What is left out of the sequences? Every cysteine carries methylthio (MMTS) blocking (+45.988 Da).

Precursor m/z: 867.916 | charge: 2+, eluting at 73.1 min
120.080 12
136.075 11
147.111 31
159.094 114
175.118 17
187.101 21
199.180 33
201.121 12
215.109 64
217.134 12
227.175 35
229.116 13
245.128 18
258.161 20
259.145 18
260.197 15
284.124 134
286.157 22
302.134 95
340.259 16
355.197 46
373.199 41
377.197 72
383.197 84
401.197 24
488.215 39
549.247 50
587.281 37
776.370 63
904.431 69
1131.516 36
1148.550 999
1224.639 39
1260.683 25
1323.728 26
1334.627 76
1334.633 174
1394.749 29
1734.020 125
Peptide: VDSVWPFQQVGDAMR
Conf.: secure
Modifications: none; Monoisotopic mass: 1733.8195 Da; Measured neutral mass: 1733.817 Da; Order not fixed by the main ion series: V1-S3, P6-F7, Q9-V10, G11-D12, A13-M14
Marked peaks:
120.080  imm. F
159.094  imm. W
175.118  y1
217.134  internal PF-28
245.128  internal PF
258.161  internal VW-28
284.124  b3-18
286.157  internal VW
302.134  b3
377.197  y3
383.197  b4-18
488.215  internal DSVW
549.247  y5
587.281  b5
776.370  y7
904.431  y8
1131.516  y10-17
1148.550  y10
1334.633  y11

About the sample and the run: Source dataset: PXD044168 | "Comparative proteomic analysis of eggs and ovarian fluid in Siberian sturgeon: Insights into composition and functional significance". The sample under study is from Acipenser baerii. Comparative proteomic study of eggs and ovarian fluid collected from the same five hormonally stimulated Siberian sturgeon females in the spawning season. The aim was to characterise the protein composition of both materials and identify differentially abundant proteins and their functions. Enzyme used for proteolysis: trypsin. Instrument: Orbitrap Exploris 480.